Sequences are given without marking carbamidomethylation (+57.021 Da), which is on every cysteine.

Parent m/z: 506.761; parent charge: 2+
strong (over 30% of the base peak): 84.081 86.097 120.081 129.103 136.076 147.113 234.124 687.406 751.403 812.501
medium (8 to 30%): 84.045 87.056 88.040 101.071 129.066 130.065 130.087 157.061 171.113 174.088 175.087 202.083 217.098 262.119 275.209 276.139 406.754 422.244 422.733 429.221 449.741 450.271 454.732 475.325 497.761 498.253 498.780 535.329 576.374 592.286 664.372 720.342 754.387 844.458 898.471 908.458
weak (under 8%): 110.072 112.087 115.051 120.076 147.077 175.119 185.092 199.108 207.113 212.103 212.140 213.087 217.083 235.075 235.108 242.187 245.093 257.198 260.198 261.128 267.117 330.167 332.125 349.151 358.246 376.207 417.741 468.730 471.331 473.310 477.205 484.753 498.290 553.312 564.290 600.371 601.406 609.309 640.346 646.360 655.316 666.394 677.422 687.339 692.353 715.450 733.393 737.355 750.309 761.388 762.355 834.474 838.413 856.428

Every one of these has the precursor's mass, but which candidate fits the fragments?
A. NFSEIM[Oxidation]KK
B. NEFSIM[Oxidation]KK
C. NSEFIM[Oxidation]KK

Option A. b and y ions that find a matching peak: 11 for A, 6 for B and 7 for C.

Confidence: 99%
Fragment matches: y_1 147.113, y_2 275.209, y_3 422.244, y_4 535.329, y_5 664.372, y_6 751.403, y_6 2+ 376.207, y_7 898.471, y_7 2+ 449.741, b_2 262.119, b_3 349.151, y_1-H2O 129.103, y_1-NH3 130.087, y_2-H2O 257.198, y_3-CH4SO 358.246, y_4-CH4SO 471.331, y_5-CH4SO 600.371, y_5-H2O 646.360, y_6-CH4SO 687.406, y_6-H2O 733.393, y_7-CH4SO 834.474, y_7-CH4SO 2+ 417.741, b_2-NH3 245.093, b_3-NH3 332.125, a_1 87.056, a_2 234.124, parent-H2O 2+ 497.761, parent-NH3 2+ 498.253, int. SEI 330.167, int. SEIM[Oxidation] 477.205, E-H2O immonium 84.045, K-NH3 immonium 84.081, L/I immonium 86.097, F immonium 120.081